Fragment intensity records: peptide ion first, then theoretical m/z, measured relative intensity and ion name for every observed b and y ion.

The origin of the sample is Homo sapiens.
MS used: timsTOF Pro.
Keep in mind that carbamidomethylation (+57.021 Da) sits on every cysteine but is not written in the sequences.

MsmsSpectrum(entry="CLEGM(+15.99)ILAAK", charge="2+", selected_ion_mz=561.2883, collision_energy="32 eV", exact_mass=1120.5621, peak_list={
    218.150: (7, "y2+"),
    274.122: (48, "b2+"),
    289.187: (61, "y3+"),
    402.271: (40, "y4+"),
    403.165: (47, "b3+"),
    460.186: (28, "b4+"),
    515.355: (39, "y5+"),
    607.221: (35, "b5+"),
    662.391: (26, "y6+"),
    719.412: (19, "y7+"),
    720.305: (14, "b6+"),
    848.455: (100, "y8+"),
    961.539: (31, "y9+"),
    975.464: (26, "b9+")
})

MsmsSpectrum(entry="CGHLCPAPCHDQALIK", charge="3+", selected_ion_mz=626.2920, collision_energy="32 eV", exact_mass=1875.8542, peak_list={
    260.197: (35, "y2+"),
    314.620: (23, "b5++"),
    355.118: (42, "b3+"),
    412.735: (32, "y7++"),
    468.202: (63, "b4+"),
    527.207: (29, "b9++"),
    541.277: (59, "y9++"),
    572.377: (40, "y5+"),
    576.795: (51, "y10++"),
    595.736: (46, "b10++"),
    625.322: (42, "y11++"),
    628.233: (44, "b5+"),
    687.404: (18, "y6+"),
    705.337: (41, "y12++"),
    717.279: (43, "b12++"),
    725.286: (35, "b6+"),
    752.798: (71, "b13++"),
    761.879: (53, "y13++"),
    796.323: (100, "b7+"),
    809.340: (61, "b14++"),
    824.462: (32, "y7+"),
    984.493: (10, "y8+"),
    1081.546: (19, "y9+"),
    1152.583: (32, "y10+")
})

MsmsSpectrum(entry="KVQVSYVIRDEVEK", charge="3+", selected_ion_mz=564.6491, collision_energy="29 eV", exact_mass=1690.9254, peak_list={
    228.171: (98, "b2+"),
    276.155: (62, "y2+"),
    375.224: (27, "y3+"),
    504.266: (46, "y4+"),
    537.327: (57, "b9++"),
    542.330: (27, "b5+"),
    575.809: (57, "y9++"),
    619.325: (38, "y10++"),
    659.362: (65, "b11++"),
    668.859: (65, "y11++"),
    705.393: (23, "b6+"),
    708.896: (51, "b12++"),
    732.888: (100, "y12++"),
    773.417: (54, "b13++"),
    775.394: (51, "y6+"),
    782.422: (83, "y13++"),
    987.547: (20, "y8+")
})

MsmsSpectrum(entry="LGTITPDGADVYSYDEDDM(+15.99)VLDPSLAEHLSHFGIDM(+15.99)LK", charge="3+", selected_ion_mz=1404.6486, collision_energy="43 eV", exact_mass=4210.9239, peak_list={
    385.245: (99, "b4+"),
    486.292: (100, "b5+"),
    657.337: (71, "y11++"),
    698.372: (16, "b7+"),
    826.430: (93, "b9+"),
    905.961: (50, "y16++"),
    1069.551: (49, "y19++"),
    1203.589: (37, "b12+")
})

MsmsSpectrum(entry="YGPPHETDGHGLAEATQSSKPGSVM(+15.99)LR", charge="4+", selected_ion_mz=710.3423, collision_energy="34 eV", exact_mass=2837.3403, peak_list={
    388.210: (49, "y7++"),
    435.238: (18, "y3+"),
    452.258: (44, "y8++"),
    534.307: (14, "y4+"),
    539.290: (17, "y10++"),
    546.231: (36, "b10++"),
    574.741: (32, "b11++"),
    603.319: (30, "y11++"),
    631.283: (29, "b12++"),
    653.843: (48, "y12++"),
    666.802: (46, "b13++"),
    678.360: (27, "y6+"),
    681.299: (16, "b6+"),
    689.361: (34, "y13++"),
    731.323: (55, "b14++"),
    753.883: (12, "y14++"),
    766.842: (21, "b15++"),
    775.413: (100, "y7+"),
    789.401: (46, "y15++"),
    817.366: (21, "b16++"),
    845.943: (65, "y16++"),
    874.454: (33, "y17++"),
    881.395: (16, "b17++"),
    897.374: (25, "b8+"),
    924.911: (26, "b18++"),
    954.395: (49, "b9+"),
    968.427: (27, "b19++"),
    971.494: (44, "y19++"),
    990.540: (23, "y9+"),
    1032.474: (34, "b20++"),
    1077.572: (10, "y10+"),
    1091.454: (20, "b10+"),
    1144.053: (22, "y22++"),
    1205.631: (12, "y11+")
})

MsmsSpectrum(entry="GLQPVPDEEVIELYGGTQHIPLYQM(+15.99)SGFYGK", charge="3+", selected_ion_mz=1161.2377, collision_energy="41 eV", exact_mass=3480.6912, peak_list={
    299.171: (100, "b3+"),
    396.224: (46, "b4+"),
    495.293: (61, "b5+"),
    514.266: (54, "y4+"),
    571.287: (34, "y5+"),
    653.810: (47, "y11++"),
    805.355: (20, "y7+"),
    836.415: (70, "b8+"),
    921.946: (44, "y16++"),
    1031.988: (18, "y18++"),
    1306.614: (20, "y11+"),
    1494.210: (49, "y26++"),
    1592.271: (36, "y28++")
})

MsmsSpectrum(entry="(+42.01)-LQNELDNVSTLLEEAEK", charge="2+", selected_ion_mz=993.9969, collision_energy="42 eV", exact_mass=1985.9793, peak_list={
    276.155: (54, "y2+"),
    284.160: (99, "b2+"),
    347.193: (56, "y3+"),
    398.203: (79, "b3+"),
    476.235: (49, "y4+"),
    527.246: (100, "b4+"),
    605.278: (56, "y5+"),
    640.330: (80, "b5+"),
    718.362: (62, "y6+"),
    755.357: (13, "b6+"),
    831.446: (60, "y7+"),
    869.400: (64, "b7+"),
    932.494: (29, "y8+"),
    968.468: (98, "b8+"),
    1019.526: (64, "y9+"),
    1118.594: (46, "y10+"),
    1232.637: (12, "y11+"),
    1269.632: (33, "b11+"),
    1347.664: (45, "y12+"),
    1589.791: (12, "y14+")
})

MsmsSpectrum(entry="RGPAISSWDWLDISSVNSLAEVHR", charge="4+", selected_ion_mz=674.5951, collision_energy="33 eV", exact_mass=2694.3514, peak_list={
    312.178: (54, "y2+"),
    382.220: (54, "b4+"),
    411.246: (15, "y3+"),
    485.741: (42, "b9++"),
    495.304: (30, "b5+"),
    512.780: (31, "y9++"),
    540.289: (9, "y4+"),
    556.296: (37, "y10++"),
    578.780: (32, "b10++"),
    582.336: (38, "b6+"),
    599.812: (43, "y11++"),
    611.326: (100, "y5+"),
    656.354: (56, "y12++"),
    669.368: (69, "b7+"),
    692.836: (32, "b12++"),
    713.868: (38, "y13++"),
    724.410: (45, "y6+"),
    770.410: (53, "y14++"),
    811.442: (34, "y7+"),
    855.447: (14, "b8+"),
    863.450: (31, "y15++"),
    920.963: (57, "y16++"),
    925.485: (50, "y8+"),
    970.474: (72, "b9+"),
    1014.003: (23, "y17++"),
    1024.553: (33, "y9+"),
    1111.585: (15, "y10+"),
    1156.553: (24, "b10+"),
    1157.577: (32, "y20++"),
    1198.617: (21, "y11+")
})

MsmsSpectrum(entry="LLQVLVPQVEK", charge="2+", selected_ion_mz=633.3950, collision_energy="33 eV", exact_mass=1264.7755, peak_list={
    355.234: (61, "b3+"),
    454.302: (64, "b4+"),
    567.386: (35, "b5+"),
    600.335: (100, "y5+"),
    699.404: (57, "y6+"),
    812.488: (50, "y7+"),
    911.556: (38, "y8+"),
    1039.615: (38, "y9+")
})

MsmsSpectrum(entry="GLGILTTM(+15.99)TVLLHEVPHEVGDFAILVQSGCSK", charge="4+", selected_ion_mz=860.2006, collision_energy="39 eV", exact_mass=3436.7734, peak_list={
    341.218: (36, "b4+"),
    394.175: (60, "y3+"),
    451.197: (84, "y4+"),
    538.229: (57, "y5+"),
    555.350: (10, "b6+"),
    666.288: (33, "y6+"),
    765.356: (51, "y7+"),
    803.433: (48, "b8+"),
    878.440: (28, "y8+"),
    991.524: (10, "y9+"),
    1062.561: (10, "y10+"),
    1105.039: (100, "y20++"),
    1161.581: (10, "y21++"),
    1188.617: (61, "b22++"),
    1224.136: (34, "b23++"),
    1324.657: (45, "y12+"),
    1337.220: (44, "b25++")
})

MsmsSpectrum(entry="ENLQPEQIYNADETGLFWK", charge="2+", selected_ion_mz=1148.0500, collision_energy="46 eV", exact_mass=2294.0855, peak_list={
    244.093: (14, "b2+"),
    333.192: (89, "y2+"),
    357.177: (100, "b3+"),
    480.261: (49, "y3+"),
    485.235: (94, "b4+"),
    582.288: (28, "b5+"),
    650.366: (31, "y5+"),
    751.414: (17, "y6+"),
    952.473: (56, "b8+"),
    995.483: (96, "y8+"),
    1066.520: (90, "y9+"),
    1115.537: (69, "b9+"),
    1180.563: (56, "y10+")
})